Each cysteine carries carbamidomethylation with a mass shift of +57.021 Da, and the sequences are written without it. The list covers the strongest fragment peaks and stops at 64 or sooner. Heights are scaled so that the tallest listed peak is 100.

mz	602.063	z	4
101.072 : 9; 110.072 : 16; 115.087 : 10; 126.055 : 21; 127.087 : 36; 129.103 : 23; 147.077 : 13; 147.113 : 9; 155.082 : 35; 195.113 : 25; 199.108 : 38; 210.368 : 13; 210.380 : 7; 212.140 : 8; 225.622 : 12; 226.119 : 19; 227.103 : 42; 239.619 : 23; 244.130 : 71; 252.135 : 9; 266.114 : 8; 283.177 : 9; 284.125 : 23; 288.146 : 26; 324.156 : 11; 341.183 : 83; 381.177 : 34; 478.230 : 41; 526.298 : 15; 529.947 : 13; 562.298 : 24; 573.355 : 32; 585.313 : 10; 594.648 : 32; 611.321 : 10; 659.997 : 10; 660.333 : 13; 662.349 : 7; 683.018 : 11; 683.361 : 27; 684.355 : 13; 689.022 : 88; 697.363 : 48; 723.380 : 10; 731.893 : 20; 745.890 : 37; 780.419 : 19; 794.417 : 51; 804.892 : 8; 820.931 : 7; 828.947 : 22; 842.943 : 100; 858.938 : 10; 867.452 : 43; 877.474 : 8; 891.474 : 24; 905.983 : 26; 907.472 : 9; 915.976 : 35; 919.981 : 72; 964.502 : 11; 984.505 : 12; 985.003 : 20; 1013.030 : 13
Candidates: {"PQ[Deamidated]GPPPPPQGGRPHRPPQGQPPQ": "90%"}
Mods: deamidation on Q2; Calculated monoisotopic mass: 2404.2149 Da; Matched intensity: 40%; Organism: Homo sapiens; Observed mass: 2404.223 Da; Stretches of unproven order: P1-Q2, P8-Q20
Peak assignments: imm Q at 101.072, imm H at 110.072, y1+ at 147.077, a2+ at 199.108, y2-H2O+ at 226.119, b2+ at 227.103, y2+ at 244.130, int GPP at 252.135, b3-H2O+ at 266.114, b3+ at 284.125, y3-NH3+ at 324.156, y3+ at 341.183, b4+ at 381.177, b5+ at 478.230, b20+++ at 689.022, y16-NH3++ at 858.938, y16++ at 867.452, y17-NH3++ at 907.472, y17++ at 915.976, y18++ at 964.502, y19++ at 1013.030

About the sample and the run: The analysed material came from Homo sapiens. Recorded for this sample: material: stimulated saliva; extract: LysC and trypsin digest; method: nano-LC C18 reversed phase, Q Exactive HF, top12 DDA HCD. Fragmentation was done with HCD.